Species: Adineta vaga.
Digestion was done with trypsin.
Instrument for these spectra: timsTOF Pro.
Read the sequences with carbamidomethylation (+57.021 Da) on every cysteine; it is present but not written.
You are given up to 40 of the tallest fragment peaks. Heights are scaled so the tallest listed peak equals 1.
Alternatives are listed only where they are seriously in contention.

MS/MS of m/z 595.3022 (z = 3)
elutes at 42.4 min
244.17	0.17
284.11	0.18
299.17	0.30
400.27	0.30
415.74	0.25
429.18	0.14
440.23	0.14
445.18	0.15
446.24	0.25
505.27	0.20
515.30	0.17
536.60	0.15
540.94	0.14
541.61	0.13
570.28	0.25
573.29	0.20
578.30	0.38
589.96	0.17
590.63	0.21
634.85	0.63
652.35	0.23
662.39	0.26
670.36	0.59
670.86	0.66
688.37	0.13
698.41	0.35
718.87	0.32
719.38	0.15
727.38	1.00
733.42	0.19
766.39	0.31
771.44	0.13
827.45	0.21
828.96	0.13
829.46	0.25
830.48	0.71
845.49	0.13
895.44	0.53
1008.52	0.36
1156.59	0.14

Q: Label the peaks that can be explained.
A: 727.38 (y12++), 670.86 (y11++ iso1), 634.85 (y10++), 670.36 (y11++), 895.44 (y7), 578.30 (y9++), 1008.52 (y8), 718.87 (y12-NH3++), 766.39 (y6), 400.27 (y3), 299.17 (internal-NAL), 652.35 (y5), 515.30 (y4), 445.18 (b4)

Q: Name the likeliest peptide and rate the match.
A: SGWNALFIENHDKPR
Match confidence: 99%

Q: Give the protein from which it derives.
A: Glycosyl hydrolase family 13 catalytic domain-containing protein (EDS130_LOCUS27581, A0A814ZGS5, Adineta ricciae), residues 343 to 357; number of other genes with the same peptide: 2.